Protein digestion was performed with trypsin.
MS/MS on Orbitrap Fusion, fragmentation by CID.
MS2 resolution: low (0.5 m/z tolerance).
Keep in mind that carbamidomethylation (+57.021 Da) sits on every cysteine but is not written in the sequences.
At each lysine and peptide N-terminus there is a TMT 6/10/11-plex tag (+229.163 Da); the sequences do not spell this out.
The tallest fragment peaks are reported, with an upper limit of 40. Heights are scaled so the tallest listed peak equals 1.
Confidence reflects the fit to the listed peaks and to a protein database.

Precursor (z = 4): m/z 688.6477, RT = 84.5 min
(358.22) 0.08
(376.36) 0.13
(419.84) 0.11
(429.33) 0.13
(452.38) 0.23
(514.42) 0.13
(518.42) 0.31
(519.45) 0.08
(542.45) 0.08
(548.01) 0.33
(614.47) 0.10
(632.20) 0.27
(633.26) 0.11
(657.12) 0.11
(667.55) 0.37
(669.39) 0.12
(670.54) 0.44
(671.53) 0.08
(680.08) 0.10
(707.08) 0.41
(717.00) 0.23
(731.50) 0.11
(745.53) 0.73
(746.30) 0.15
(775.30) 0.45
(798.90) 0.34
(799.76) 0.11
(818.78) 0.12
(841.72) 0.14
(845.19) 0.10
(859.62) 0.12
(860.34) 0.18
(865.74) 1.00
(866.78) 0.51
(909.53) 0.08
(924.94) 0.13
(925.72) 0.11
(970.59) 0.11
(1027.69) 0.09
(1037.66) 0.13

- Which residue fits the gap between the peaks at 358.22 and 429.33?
  Peak-to-peak difference 71.11; matches alanine (A), residue mass 71.04.

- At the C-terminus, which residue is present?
  It is lysine (K).

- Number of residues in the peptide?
  A total of 20 residues.

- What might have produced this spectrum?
  QAPGLSQAKPSLPDRNDAAK
Assignment confidence: very high

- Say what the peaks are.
  376.36  y1
518.42  y3
452.38  y6^2
707.08  y11^2
775.30  y18^3
798.90  y19^3
358.22  b1
429.33  b2
670.54  b9^2
924.94  b14^2
669.39  b15^3
745.53  b17^3
519.45  y3 iso1